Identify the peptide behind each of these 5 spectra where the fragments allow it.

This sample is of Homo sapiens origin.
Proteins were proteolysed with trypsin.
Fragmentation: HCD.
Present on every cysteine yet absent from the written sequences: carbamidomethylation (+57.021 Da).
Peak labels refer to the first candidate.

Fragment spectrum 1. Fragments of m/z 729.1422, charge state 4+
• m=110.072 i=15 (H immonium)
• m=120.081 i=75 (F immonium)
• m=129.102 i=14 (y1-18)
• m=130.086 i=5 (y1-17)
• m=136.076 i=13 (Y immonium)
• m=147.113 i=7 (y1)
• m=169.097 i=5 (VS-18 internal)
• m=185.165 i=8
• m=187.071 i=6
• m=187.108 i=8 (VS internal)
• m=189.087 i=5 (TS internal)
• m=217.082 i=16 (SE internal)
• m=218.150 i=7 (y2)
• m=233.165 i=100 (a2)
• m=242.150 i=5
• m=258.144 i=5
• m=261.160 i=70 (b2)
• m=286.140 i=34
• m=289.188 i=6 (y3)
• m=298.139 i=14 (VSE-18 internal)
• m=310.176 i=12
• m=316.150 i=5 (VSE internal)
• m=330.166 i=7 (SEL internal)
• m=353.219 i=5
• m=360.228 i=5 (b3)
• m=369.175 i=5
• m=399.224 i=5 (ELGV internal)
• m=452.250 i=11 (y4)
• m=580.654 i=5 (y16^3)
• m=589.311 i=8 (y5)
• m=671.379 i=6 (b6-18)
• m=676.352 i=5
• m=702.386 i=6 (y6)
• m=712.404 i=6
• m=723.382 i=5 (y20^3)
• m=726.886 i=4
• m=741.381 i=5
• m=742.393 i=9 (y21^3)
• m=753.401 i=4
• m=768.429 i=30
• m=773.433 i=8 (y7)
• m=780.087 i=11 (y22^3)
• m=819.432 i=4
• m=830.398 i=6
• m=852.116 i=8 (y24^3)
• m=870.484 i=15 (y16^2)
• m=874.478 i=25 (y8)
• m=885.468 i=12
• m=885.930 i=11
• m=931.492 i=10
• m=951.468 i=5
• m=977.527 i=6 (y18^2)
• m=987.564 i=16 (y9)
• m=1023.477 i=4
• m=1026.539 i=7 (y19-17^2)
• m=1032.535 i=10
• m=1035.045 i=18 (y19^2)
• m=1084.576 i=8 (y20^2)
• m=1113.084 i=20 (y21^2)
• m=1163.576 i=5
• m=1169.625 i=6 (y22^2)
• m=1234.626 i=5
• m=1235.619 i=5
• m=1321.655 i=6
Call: FLVSELGVDVDVRATSTHLTALHYAAK
Conf.: 0.99
Molecular formula: C131H209N35O40; Backbone bonds with an ion: 17 of 26; From protein: Ankyrin repeat domain-containing protein 16 (ANKRD16, Q6P6B7)

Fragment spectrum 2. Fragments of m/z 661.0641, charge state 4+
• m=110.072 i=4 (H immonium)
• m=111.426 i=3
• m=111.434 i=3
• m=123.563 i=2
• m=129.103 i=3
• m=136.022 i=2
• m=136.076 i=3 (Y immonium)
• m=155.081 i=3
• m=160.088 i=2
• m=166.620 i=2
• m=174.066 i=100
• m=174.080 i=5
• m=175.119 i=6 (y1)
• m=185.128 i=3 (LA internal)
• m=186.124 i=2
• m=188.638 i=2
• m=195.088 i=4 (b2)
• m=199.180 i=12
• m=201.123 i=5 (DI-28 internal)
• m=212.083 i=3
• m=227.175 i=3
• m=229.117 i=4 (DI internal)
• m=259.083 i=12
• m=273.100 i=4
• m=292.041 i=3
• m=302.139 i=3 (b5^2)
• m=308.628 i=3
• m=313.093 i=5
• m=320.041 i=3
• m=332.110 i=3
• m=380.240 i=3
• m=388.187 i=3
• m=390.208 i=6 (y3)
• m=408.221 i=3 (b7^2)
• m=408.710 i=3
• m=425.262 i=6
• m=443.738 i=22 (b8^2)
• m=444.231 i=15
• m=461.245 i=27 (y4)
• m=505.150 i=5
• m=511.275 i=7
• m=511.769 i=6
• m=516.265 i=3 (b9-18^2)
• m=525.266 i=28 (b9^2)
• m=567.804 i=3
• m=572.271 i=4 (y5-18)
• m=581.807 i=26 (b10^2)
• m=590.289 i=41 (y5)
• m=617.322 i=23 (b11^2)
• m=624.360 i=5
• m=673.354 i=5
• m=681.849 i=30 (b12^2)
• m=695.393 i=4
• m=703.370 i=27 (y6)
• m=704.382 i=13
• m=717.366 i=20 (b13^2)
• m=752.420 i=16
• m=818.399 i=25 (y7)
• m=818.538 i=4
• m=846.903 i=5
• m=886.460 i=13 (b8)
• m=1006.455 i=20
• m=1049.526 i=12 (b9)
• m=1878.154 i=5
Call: HGHRDVLAYLAEAWGM(+15.99)DIEATNR
Conf.: 0.70
Could also be: HGHRDVLAYLAEAW(+15.99)GMDIEATNR 0.20
The site of the modification is ambiguous.
From protein: Ankyrin repeat domain-containing protein 16 (ANKRD16, Q6P6B7)

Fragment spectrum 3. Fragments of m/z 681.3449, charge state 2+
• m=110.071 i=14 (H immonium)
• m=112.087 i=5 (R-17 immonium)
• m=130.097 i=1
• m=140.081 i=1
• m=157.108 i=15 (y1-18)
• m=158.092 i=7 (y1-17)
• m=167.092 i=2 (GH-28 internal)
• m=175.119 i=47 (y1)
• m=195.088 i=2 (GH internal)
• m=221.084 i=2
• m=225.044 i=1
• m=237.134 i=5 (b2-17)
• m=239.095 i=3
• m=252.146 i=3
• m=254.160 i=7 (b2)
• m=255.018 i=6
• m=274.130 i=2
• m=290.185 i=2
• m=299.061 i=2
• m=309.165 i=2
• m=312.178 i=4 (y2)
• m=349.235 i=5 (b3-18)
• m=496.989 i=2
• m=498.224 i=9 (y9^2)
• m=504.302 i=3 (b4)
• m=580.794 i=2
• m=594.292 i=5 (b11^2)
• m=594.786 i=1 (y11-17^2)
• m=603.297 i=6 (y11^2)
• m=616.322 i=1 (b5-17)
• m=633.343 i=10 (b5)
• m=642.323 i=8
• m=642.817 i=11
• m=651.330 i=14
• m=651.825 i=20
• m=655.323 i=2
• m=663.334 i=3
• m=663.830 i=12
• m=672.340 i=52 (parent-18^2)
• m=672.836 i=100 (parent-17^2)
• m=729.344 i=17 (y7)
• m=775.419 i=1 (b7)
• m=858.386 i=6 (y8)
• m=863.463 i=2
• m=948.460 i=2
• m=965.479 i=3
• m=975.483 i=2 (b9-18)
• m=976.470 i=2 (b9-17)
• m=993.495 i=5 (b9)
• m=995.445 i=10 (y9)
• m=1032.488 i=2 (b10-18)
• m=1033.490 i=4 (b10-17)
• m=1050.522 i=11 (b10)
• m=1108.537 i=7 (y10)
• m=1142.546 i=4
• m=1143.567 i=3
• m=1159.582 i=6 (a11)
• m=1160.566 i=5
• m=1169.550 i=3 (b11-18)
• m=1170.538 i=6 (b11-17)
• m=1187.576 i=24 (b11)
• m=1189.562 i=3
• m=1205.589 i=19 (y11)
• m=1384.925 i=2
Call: RPLHEAASMGHR
Conf.: 0.99
Molecular formula: C56H92N22O16S; Backbone bonds with an ion: 9 of 11; From protein: Ankyrin repeat domain-containing protein 16 (ANKRD16, Q6P6B7)

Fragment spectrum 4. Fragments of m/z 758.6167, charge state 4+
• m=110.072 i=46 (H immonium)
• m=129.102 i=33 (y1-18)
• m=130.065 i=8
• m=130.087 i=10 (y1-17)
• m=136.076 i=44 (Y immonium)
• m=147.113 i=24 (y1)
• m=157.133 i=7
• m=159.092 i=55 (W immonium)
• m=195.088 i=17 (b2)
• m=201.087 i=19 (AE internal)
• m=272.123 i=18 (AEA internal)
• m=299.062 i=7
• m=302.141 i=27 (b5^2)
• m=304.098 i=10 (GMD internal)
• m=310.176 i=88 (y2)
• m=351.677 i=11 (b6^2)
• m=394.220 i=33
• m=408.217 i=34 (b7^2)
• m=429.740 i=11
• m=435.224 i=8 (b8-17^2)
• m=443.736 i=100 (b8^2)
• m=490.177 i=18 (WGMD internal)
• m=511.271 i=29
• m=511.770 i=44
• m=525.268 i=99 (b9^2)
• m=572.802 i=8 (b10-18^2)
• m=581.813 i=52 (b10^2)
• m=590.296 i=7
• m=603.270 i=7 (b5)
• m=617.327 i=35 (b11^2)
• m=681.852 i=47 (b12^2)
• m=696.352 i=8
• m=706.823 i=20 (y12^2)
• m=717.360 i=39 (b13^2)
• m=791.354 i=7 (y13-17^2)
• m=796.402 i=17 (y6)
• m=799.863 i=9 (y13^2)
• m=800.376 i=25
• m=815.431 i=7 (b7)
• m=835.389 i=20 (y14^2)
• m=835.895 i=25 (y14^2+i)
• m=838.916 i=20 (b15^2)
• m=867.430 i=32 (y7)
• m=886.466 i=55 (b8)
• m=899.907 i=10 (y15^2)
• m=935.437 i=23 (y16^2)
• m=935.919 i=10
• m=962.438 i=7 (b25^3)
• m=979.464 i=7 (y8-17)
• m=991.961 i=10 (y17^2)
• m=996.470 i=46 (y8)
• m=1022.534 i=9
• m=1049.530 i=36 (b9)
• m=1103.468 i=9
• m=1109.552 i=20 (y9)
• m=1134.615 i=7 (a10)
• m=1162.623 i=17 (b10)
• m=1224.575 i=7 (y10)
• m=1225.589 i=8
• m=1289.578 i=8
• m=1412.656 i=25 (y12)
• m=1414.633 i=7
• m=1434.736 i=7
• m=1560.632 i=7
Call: HGHRDVLAYLAEAWGMDIEATNRDYK
Conf.: 0.99
Molecular formula: C133H199N39O41S; Backbone bonds with an ion: 19 of 25; From protein: Ankyrin repeat domain-containing protein 16 (ANKRD16, Q6P6B7)

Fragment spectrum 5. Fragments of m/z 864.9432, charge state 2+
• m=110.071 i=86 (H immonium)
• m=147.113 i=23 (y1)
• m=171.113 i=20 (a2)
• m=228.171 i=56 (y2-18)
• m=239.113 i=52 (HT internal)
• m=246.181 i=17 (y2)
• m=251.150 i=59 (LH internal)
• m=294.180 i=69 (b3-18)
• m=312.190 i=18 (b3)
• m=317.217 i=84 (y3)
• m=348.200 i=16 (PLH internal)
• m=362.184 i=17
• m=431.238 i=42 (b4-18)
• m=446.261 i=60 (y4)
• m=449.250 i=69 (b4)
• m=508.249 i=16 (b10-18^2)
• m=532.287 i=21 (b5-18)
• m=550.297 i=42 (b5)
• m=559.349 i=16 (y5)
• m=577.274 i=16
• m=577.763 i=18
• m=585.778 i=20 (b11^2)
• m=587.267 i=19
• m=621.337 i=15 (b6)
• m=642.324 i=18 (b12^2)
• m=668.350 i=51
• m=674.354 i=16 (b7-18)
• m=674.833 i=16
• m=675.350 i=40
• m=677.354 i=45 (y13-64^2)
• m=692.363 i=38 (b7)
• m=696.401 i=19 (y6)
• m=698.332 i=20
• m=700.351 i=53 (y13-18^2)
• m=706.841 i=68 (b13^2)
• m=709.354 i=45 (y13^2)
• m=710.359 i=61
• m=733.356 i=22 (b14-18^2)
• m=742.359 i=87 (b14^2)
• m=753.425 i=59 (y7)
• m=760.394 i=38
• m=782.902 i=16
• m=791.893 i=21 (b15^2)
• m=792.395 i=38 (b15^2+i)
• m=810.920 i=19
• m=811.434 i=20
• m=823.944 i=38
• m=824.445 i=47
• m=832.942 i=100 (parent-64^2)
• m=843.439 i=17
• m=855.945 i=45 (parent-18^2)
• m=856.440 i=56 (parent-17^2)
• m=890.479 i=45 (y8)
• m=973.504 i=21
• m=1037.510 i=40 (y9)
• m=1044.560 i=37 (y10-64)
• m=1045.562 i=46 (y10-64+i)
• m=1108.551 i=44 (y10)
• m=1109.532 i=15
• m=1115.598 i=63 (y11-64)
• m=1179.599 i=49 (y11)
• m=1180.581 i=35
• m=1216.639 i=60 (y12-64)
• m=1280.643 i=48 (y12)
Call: TPLHTAAM(+15.99)HGHLEAVK
Conf.: 0.99
Molecular formula: C75H121N23O22S; Backbone bonds with an ion: 13 of 15; From protein: Ankyrin repeat domain-containing protein 16 (ANKRD16, Q6P6B7)